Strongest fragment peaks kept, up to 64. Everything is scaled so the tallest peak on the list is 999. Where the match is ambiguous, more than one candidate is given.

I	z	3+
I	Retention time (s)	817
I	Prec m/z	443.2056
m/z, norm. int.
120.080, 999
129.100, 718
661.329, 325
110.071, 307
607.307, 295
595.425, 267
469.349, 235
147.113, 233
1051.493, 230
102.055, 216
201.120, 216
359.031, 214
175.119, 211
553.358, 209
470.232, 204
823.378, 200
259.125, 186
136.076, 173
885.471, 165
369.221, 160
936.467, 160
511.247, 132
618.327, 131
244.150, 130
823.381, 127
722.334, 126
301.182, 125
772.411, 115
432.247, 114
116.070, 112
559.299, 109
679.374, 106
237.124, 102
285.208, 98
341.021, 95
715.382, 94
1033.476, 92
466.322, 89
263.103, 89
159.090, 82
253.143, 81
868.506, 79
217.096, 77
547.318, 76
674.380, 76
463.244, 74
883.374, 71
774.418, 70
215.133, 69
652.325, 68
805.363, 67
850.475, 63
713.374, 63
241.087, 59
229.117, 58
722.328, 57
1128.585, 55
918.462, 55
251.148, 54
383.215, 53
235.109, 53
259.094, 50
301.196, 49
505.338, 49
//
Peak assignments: 175.119 -> y1 +R, 383.215 -> y3 +HA, 607.307 -> y5 +HS, 722.334 -> y6 +D, 823.381 -> y7 +T, 936.467 -> y8 +L, 1051.493 -> y9 +D, 918.462 -> y8-H2O, 1033.476 -> y9-H2O, 102.055 -> a1, 110.071 -> H immonium, 120.080 -> F immonium
Best hit: (+42.01)-SFDLTDHSHAR - confident
Mods: acetylation on the N-terminus; Calculated monoisotopic mass: 1326.5953 Da; Measured neutral mass: 1326.595 Da; Residues the ladder does not order: S1-F2, H7-S8, H9-A10

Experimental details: Proteins were digested with trypsin.